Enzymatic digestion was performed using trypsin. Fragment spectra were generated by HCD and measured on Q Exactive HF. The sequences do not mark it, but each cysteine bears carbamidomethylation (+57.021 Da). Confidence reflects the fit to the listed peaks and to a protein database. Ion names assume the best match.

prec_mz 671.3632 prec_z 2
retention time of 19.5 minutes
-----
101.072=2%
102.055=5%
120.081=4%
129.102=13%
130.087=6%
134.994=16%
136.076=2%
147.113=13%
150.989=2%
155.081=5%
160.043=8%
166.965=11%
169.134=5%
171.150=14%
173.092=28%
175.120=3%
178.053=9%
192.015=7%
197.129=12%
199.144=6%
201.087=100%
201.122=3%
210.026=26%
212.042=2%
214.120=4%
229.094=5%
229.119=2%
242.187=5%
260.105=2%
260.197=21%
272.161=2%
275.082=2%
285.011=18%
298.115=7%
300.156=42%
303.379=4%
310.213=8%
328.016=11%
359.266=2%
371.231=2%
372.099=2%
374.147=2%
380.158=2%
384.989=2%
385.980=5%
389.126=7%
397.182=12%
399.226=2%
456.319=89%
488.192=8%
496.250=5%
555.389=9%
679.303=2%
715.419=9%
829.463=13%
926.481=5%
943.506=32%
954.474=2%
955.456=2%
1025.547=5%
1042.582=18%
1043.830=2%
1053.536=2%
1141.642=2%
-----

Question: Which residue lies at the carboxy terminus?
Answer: Residue: lysine (K).

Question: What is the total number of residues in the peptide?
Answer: It has 12 residues.

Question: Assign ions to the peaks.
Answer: 201.09 -> b2, 456.32 -> y4, 300.16 -> b3, 943.51 -> y8, 173.09 -> a2, 260.20 -> y2, 1042.58 -> y9, 171.15 -> int VV-CO, 829.46 -> y7, 129.10 -> y1-H2O, 147.11 -> y1, 197.13 -> int VP, 555.39 -> y5, 715.42 -> y6, 488.19 -> int VNNC, 310.21 -> int PVL, 389.13 -> int NNC, 130.09 -> y1-NH3, 199.14 -> int VV, 926.48 -> y8-NH3, 169.13 -> int VP-CO, 229.09 -> int NN, 102.06 -> Imm-E, 1025.55 -> y9-NH3, 242.19 -> y2-H2O, 214.12 -> int VN, 201.12 -> int EV-CO, 1141.64 -> y10, 272.16 -> a3, 374.15 -> int NCV, 275.08 -> int NC, 229.12 -> int EV, 399.23 -> b4, 260.11 -> int CV, 359.27 -> y3, 371.23 -> a4

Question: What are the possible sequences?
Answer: AEVVNNCVPVLK
Confidence: confident

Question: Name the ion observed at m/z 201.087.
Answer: m/z 201.087 is due to b2, that is, the first 2 residues (AE), charge 1+.